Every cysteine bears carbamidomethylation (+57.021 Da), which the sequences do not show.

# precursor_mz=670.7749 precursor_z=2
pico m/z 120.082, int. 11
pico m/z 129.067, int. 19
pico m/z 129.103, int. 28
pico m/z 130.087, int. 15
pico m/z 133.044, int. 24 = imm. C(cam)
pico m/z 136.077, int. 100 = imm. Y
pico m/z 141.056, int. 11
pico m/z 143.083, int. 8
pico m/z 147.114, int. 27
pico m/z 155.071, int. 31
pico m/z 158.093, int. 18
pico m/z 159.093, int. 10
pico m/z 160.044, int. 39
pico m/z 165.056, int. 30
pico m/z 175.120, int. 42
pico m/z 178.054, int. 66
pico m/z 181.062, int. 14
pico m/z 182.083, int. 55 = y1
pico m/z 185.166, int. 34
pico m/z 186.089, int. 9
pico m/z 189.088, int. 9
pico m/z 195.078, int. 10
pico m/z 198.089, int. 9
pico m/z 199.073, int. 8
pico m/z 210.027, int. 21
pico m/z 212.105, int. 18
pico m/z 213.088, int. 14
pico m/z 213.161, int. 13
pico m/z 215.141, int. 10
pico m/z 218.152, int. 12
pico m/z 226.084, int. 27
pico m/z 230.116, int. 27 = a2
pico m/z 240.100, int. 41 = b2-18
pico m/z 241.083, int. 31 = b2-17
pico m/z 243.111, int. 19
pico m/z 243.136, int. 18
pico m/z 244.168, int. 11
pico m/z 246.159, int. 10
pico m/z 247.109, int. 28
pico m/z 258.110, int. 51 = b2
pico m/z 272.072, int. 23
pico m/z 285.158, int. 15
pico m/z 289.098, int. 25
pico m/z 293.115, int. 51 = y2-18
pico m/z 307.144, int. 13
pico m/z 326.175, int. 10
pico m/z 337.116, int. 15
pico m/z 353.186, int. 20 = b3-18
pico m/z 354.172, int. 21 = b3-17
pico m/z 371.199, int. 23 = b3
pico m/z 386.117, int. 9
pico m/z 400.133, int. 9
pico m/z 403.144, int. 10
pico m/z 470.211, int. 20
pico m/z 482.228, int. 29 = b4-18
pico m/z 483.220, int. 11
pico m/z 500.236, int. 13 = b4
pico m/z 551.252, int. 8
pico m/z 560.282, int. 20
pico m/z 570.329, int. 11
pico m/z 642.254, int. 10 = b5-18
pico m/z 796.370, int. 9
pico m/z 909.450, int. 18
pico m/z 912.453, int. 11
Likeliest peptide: QEIECQNQEY
Certainty: possible
Neutral mass: 1339.535 Da

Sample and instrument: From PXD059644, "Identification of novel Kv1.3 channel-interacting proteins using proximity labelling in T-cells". The sample material stems from Homo sapiens. Sample details: strain: Jurkat clone E6-1; material: cells; medium: RPMI-1640 with 10% FBS. The enzyme used for digestion was trypsin. Acquisition was done on Q Exactive. Where isotope peaks gave a fragment's charge, it was converted to its singly charged m/z.